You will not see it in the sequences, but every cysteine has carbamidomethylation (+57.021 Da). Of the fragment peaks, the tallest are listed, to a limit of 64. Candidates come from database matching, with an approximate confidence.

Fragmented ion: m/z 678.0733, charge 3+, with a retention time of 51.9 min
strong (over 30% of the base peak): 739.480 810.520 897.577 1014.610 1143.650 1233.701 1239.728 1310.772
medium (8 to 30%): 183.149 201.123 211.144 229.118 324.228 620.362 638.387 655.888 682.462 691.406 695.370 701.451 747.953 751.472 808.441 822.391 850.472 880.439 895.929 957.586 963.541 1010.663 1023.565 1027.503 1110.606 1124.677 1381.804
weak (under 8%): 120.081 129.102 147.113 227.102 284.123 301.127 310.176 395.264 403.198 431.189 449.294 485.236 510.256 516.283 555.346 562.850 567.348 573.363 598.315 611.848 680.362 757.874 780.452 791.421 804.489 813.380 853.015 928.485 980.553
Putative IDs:
* DLVPLLAAN[+0.9840]NIPVKIEAIK | 0.80
* DLVPLLAANN[+0.9840]IPVKIEAIK | 0.15
Protein: UspA domain-containing protein (PPAR00522_LOCUS14004, A0A7S0VC41)
Residues: 76-94
Ions assigned, taking the likeliest candidate: [(129.102, "y1-H2O+"), (147.113, "y1+"), (201.123, "a2+"), (229.118, "b2+"), (310.176, "b3-H2O+"), (324.228, "internal PLL"), (395.264, "internal PLLA"), (449.294, "y8++"), (555.346, "y5-H2O+"), (562.850, "y10++"), (567.348, "internal PVKIE"), (573.363, "y5+"), (611.848, "y11-NH3++"), (620.362, "y11++"), (638.387, "internal PVKIEA"), (655.888, "y12++"), (691.406, "y13++"), (701.451, "y6+"), (747.953, "y14++"), (804.489, "y15++"), (853.015, "y16++"), (897.577, "y8+"), (1010.663, "y9+"), (1239.728, "y11+"), (1310.772, "y12+"), (1381.804, "y13+")]

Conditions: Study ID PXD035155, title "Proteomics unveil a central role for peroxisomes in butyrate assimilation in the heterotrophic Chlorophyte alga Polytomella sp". Sample species: Polytomella sp. SAG 198.80. The sample: strain: SAG 198.80; material: cells; medium: HAP medium with acetate (1 gC/L); time: exponential growth phase. Enzymatic digestion was performed using trypsin. Data were collected on Q Exactive HF.